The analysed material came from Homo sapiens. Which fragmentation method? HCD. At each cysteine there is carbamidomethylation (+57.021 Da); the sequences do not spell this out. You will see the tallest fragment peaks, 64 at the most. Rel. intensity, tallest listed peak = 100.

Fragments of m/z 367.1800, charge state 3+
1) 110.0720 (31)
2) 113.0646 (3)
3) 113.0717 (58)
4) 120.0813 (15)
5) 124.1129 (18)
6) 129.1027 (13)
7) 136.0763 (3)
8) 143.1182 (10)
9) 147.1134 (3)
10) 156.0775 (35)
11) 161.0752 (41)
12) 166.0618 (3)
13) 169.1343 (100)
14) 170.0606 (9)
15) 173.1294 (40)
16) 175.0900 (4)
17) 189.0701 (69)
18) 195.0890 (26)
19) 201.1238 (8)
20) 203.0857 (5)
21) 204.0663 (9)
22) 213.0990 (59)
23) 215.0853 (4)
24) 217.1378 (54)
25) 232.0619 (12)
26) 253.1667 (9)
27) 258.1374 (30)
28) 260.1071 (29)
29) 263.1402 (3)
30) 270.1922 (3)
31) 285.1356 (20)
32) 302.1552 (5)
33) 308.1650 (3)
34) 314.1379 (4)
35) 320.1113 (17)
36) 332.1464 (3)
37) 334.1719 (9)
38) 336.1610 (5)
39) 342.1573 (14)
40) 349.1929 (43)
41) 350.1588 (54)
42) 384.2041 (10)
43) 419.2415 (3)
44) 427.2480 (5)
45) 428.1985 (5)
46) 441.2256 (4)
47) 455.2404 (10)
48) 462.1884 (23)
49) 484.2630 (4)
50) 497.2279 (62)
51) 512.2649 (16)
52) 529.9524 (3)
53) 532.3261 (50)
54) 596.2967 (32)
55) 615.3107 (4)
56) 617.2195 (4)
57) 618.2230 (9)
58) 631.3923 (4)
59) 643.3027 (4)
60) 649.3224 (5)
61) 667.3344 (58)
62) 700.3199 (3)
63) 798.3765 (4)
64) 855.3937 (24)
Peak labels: y1 at 156.0775, y2 at 213.0990, y3 at 350.1588, y4 at 497.2279, y5 at 596.2967, y6 at 667.3344, y6^2 at 334.1719, y7 at 798.3765, y8 at 855.3937, y8^2 at 428.1985, b3 at 302.1552, y2-H2O at 195.0890, y3-H2O at 332.1464, a2 at 217.1378, internal GMA at 260.1071, internal MGM at 320.1113, internal FHG at 342.1573, internal VFH at 384.2041, internal VFHG at 441.2256, internal AVFH at 455.2404, Imm-H at 110.0720, Imm-F at 120.0813
Interpretation: IMGMAVFHGH, 99%
PTMs: none
Chemical formula: C49H74N14O11S2
Calculated monoisotopic mass: 1098.5103 Da
Precursor neutral mass: 1098.518 Da
Residues whose order the peaks leave open: I1-M2